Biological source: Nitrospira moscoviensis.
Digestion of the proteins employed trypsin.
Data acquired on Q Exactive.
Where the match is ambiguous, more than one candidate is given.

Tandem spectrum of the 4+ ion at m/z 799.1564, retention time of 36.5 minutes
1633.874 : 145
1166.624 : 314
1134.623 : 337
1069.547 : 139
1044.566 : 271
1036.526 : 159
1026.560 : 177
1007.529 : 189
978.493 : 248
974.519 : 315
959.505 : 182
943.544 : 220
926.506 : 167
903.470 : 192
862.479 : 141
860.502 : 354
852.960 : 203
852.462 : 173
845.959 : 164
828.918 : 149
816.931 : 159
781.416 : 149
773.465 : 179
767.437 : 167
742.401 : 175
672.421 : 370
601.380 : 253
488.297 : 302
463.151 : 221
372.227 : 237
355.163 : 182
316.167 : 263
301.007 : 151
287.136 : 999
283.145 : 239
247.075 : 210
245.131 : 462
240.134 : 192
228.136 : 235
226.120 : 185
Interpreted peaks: 488.297 y5, 601.380 y6 +I, 672.421 y7 +A, 773.465 y8 +T, 860.502 y9 +S, 1007.529 y10 +M(+15.99), 959.505 y19 2+, 1044.566 y21 2+ +AV, 1166.624 y23 2+ +PF, 287.136 b3 +TAN, 1134.623 y23-CH4SO 2+, 228.136 VGA internal, 316.167 PFA internal, 463.151 MDTD internal
Rank 1: TANIMDTDPFAVLDREGVGALM(+15.99)STAIAGGRK (confidence 0.90)
Formula: C135H225N39O46S2
Precursor mass error: +1.8 ppm
Share of listed intensity explained: 47%
Cleavages seen: 10 of 30
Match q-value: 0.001
Protein's organism: Nitrospira moscoviensis
Neutral mass: 3192.596 Da
Order not fixed by the main ion series: T1-N3, I4-D8, P9-F10, A11-V12, L13-L21, A27-K31